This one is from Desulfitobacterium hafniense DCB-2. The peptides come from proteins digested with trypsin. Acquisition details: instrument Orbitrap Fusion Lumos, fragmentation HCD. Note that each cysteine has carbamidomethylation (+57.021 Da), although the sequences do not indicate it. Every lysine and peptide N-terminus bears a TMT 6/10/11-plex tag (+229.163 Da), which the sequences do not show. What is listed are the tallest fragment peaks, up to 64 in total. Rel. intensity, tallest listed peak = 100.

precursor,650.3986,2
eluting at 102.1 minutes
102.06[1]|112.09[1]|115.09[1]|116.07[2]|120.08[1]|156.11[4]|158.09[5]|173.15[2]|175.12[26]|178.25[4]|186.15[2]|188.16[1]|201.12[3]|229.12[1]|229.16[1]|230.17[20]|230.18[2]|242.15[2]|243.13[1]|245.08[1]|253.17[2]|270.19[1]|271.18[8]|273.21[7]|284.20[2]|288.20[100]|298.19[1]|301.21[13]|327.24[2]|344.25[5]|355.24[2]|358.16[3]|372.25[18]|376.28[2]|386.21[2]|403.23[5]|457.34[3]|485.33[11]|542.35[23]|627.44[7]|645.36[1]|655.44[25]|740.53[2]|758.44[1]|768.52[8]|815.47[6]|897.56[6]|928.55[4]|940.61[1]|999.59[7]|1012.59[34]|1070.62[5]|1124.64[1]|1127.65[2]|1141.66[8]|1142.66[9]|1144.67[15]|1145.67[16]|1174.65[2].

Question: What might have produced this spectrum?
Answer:
1. AALGLIEDIR | 0.99

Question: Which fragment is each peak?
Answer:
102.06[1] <E immonium>|112.09[1] <R-NH3 immonium>|115.09[1] <none>|116.07[2] <none>|120.08[1] <none>|156.11[4] <none>|158.09[5] <y1-NH3>|173.15[2] <none>|175.12[26] <y1>|178.25[4] <none>|186.15[2] <none>|188.16[1] <none>|201.12[3] <int. DI-CO>|229.12[1] <int. DI>|229.16[1] <none>|230.17[20] <tag ion>|230.18[2] <none>|242.15[2] <int. ALG>|243.13[1] <int. IE>|245.08[1] <int. ED>|253.17[2] <none>|270.19[1] <y2-H2O>|271.18[8] <y2-NH3>|273.21[7] <a1>|284.20[2] <int. LGL>|288.20[100] <y2>|298.19[1] <none>|301.21[13] <b1>|327.24[2] <none>|344.25[5] <a2>|355.24[2] <int. ALGL>|358.16[3] <int. IED>|372.25[18] <b2>|376.28[2] <none>|386.21[2] <y3-NH3>|403.23[5] <y3>|457.34[3] <a3>|485.33[11] <b3>|542.35[23] <b4>|627.44[7] <a5>|645.36[1] <y5>|655.44[25] <b5>|740.53[2] <a6>|758.44[1] <y6>|768.52[8] <b6>|815.47[6] <y7>|897.56[6] <b7>|928.55[4] <y8>|940.61[1] <none>|999.59[7] <y9>|1012.59[34] <b8>|1070.62[5] <none>|1124.64[1] <none>|1127.65[2] <none>|1141.66[8] <none>|1142.66[9] <none>|1144.67[15] <none>|1145.67[16] <none>|1174.65[2] <none>.

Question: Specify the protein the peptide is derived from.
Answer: Carbon monoxide dehydrogenase (Dhaf_0882, B8FX59), residues 616 to 625.

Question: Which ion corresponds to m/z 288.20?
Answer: m/z 288.20 corresponds to y2, i.e. the last 2 residues (IR), charge 1+.